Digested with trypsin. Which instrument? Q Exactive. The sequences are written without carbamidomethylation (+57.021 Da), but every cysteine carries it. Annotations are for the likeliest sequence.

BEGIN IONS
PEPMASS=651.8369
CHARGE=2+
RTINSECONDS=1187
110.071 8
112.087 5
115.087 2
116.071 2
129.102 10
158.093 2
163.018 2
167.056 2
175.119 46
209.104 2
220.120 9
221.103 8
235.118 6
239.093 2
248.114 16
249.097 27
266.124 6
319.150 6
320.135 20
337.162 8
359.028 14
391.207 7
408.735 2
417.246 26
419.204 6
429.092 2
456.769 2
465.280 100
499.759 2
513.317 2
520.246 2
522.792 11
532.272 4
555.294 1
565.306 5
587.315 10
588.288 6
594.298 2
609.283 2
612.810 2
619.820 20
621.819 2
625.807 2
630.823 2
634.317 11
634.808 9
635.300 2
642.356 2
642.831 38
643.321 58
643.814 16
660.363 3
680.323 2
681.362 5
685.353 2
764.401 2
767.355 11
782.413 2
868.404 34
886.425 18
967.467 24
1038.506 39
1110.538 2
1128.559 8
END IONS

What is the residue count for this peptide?
Peptide length = 10 residues.

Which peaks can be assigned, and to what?
175.119 = y1 | 417.246 = y3 | 532.272 = y4 | 660.363 = y5 | 408.735 = y6++ | 465.280 = y7++ | 522.792 = y8++ | 587.315 = y9++ | 886.425 = b7 | 1128.559 = b9 | 158.093 = y1-NH3 | 642.356 = y5-H2O | 456.769 = y7-NH3++ | 1110.538 = b9-H2O | 642.831 = p-H2O++ | 643.321 = p-NH3++ | 513.317 = internal DIRK | 112.087 = imm. R-NH3

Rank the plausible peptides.
EEDIRKDIER (prob. 99%)
Probable co-eluting peptide: QHAVTSAAMMTR, charge 2, m/z 652.32; its peaks: 266.124 = b2 | 337.162 = b3 | 609.283 = y5 | 680.323 = y6 | 767.355 = y7 | 868.404 = y8 | 967.467 = y9 | 1038.506 = y10